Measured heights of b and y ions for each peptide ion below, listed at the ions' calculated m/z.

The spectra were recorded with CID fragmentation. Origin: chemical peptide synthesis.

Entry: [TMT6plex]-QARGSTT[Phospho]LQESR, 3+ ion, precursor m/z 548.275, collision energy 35
501.22;1000 [y(8)²⁺]
457.70;200 [y(7)²⁺]
691.34;150 [b(10)²⁺]
642.39;130 [b(4)]
262.15;120 [y(2)]
632.34;90 [y(5)]
519.25;40 [y(4)]
506.24;30 [b(7)²⁺]
626.82;30 [b(9)²⁺]
643.30;20 [y(11)²⁺]
391.19;10 [y(3)]
415.74;10 [b(6)²⁺]

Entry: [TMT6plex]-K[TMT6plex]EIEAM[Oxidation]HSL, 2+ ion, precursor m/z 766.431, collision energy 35
700.88;1000 [b(8)²⁺]
657.37;833 [b(7)²⁺]
958.60;333 [b(4)]
588.84;250 [b(6)²⁺]
716.47;250 [b(2)]
1176.67;250 [b(6)]
356.19;167 [y(3)]
1029.63;167 [b(5)]
574.27;83 [y(5)]
829.55;83 [b(3)]

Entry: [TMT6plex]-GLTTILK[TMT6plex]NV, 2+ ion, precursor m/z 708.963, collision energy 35
650.42;1000 [b(8)²⁺]
593.40;630 [b(7)²⁺]
1017.65;270 [y(7)]
589.39;220 [y(3)]
602.37;220 [b(4)]
828.54;200 [b(6)]
702.47;180 [y(4)]
916.60;180 [y(6)]
400.28;130 [b(2)]
815.56;130 [y(5)]
715.46;120 [b(5)]
501.32;110 [b(3)]
287.19;80 [b(1)]
1130.73;60 [y(8)]

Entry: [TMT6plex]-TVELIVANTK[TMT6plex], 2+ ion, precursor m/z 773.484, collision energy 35
672.41;1000 [b(4)]
662.40;940 [y(4)]
761.47;920 [y(5)]
559.33;830 [b(3)]
785.50;790 [b(5)]
884.57;720 [b(6)]
874.56;570 [y(6)]
591.37;520 [y(3)]
987.64;480 [y(7)]
955.60;450 [b(7)]
1116.68;350 [y(8)]
376.28;260 [y(1)]
477.32;240 [y(2)]
331.22;220 [b(1)]
1215.75;220 [y(9)]
430.29;210 [b(2)]
1069.65;130 [b(8)]
1170.69;100 [b(9)]
558.84;20 [y(8)²⁺]

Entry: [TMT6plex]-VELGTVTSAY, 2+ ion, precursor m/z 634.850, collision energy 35
828.50;1000 [b(6)]
441.20;571 [y(4)]
929.55;429 [b(7)]
253.12;286 [y(2)]
329.24;286 [b(1)]
340.15;286 [y(3)]
571.37;286 [b(3)]
940.46;286 [y(9)]
1016.58;286 [b(8)]
1087.62;286 [b(9)]
458.28;143 [b(2)]
628.39;143 [b(4)]
729.43;143 [b(5)]
811.42;143 [y(8)]

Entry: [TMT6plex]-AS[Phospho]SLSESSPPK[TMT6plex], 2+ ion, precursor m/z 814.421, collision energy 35
570.38;1000 [y(3)]
960.52;420 [y(7)]
744.45;350 [y(5)]
376.28;310 [y(1)]
657.41;240 [y(4)]
1160.64;240 [y(9)]
473.33;150 [y(2)]
668.32;150 [b(4)]
873.49;140 [y(6)]
884.40;120 [b(6)]
755.35;90 [b(5)]
1058.46;90 [b(8)]
1073.60;90 [y(8)]
301.21;60 [b(1)]
468.21;50 [b(2)]
537.31;30 [y(8)²⁺]
555.24;30 [b(3)]
971.43;30 [b(7)]
1155.51;30 [b(9)]
580.82;20 [y(9)²⁺]
664.32;10 [y(10)²⁺]
1252.57;10 [b(10)]

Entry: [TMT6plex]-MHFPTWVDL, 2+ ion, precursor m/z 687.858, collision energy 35
622.31;1000 [b(8)²⁺]
515.26;430 [b(6)²⁺]
645.34;400 [b(3)]
564.80;340 [b(7)²⁺]
730.38;180 [y(6)]
498.27;170 [b(2)]
422.22;120 [b(5)²⁺]
843.44;120 [b(5)]
877.45;60 [y(7)]
1029.52;60 [b(6)]
532.28;30 [y(4)]
361.21;20 [b(1)]
371.70;20 [b(4)²⁺]
742.39;20 [b(4)]
1128.59;20 [b(7)]
247.13;10 [y(2)]
346.20;10 [y(3)]
507.76;10 [y(8)²⁺]
633.32;10 [y(5)]

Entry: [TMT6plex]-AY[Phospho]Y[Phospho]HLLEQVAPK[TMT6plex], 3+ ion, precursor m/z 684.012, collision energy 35
753.90;1000 [y(10)²⁺]
789.35;870 [b(10)²⁺]
473.33;710 [y(2)]
704.30;600 [b(8)²⁺]
544.37;500 [y(3)]
640.27;430 [b(7)²⁺]
575.75;260 [b(6)²⁺]
519.21;250 [b(5)²⁺]
643.43;190 [y(4)]
376.28;160 [y(1)]
462.67;130 [b(4)²⁺]
900.54;130 [y(6)]
771.49;110 [y(5)]
1013.62;50 [y(7)]
924.33;40 [b(4)]
837.88;30 [b(11)²⁺]
1037.41;30 [b(5)]
1150.49;30 [b(6)]
632.38;20 [y(9)²⁺]
1279.54;20 [b(7)]

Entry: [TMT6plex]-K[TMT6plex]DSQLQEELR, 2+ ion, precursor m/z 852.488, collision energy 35
789.49;1000 [b(3)]
702.46;760 [b(2)]
1002.52;760 [y(8)]
765.43;210 [b(9)²⁺]
708.89;180 [b(8)²⁺]
1416.77;180 [b(8)]
587.43;140 [b(1)]
288.20;130 [y(2)]
1117.55;120 [y(9)]
1529.86;110 [b(9)]
1287.73;100 [b(7)]
644.37;90 [b(7)²⁺]
917.55;90 [b(4)]
417.25;80 [y(3)]
579.85;70 [b(6)²⁺]
787.43;70 [y(6)]
1030.63;70 [b(5)]
1158.69;70 [b(6)]
515.82;50 [b(5)²⁺]
546.29;40 [y(4)]
559.28;40 [y(9)²⁺]
674.35;40 [y(5)]
501.76;30 [y(8)²⁺]
915.49;30 [y(7)]

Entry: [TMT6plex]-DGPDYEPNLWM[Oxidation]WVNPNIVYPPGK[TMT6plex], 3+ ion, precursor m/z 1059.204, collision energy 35
627.40;1000 [y(4)]
790.47;380 [y(5)]
889.53;230 [y(6)]
1962.89;210 [b(14)]
906.40;190 [b(6)]
1213.71;150 [y(9)]
1848.85;150 [b(13)]
1135.60;110 [y(17)²⁺]
1230.58;110 [b(9)]
530.35;100 [y(3)]
607.36;100 [y(9)²⁺]
1327.76;100 [y(10)]
1416.66;90 [b(10)]
376.28;80 [y(1)]
973.51;80 [y(14)²⁺]
1002.62;80 [y(7)]
1003.46;70 [b(7)]
1563.70;70 [b(11)]
777.36;60 [b(5)]
880.47;60 [y(13)²⁺]
664.38;50 [y(10)²⁺]
806.96;50 [y(12)²⁺]
1116.66;50 [y(8)]
1117.50;50 [b(8)]
433.30;40 [y(2)]
614.30;40 [b(4)]
1030.06;40 [y(15)²⁺]
314.21;30 [y(4)²⁺]
345.20;20 [b(1)]
713.92;20 [y(11)²⁺]
1200.12;20 [y(18)²⁺]
1281.66;20 [y(19)²⁺]
1416.21;20 [y(22)²⁺]
1749.78;20 [b(12)]
1946.02;20 [y(14)]
395.74;10 [y(5)²⁺]
402.22;10 [b(2)]
558.83;10 [y(8)²⁺]

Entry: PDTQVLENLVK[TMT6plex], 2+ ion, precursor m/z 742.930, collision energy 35
376.28;1000 [y(1)]
944.60;920 [y(6)]
475.34;880 [y(2)]
702.47;640 [y(4)]
831.51;640 [y(5)]
588.43;400 [y(3)]
541.26;360 [b(5)]
1109.58;320 [b(10)]
1010.52;280 [b(9)]
654.35;240 [b(6)]
442.19;200 [b(4)]
783.39;200 [b(7)]
1043.67;200 [y(7)]
586.37;120 [y(8)²⁺]
636.89;120 [y(9)²⁺]
897.43;120 [b(8)]
314.13;80 [b(3)]
472.80;40 [y(6)²⁺]
1171.72;40 [y(8)]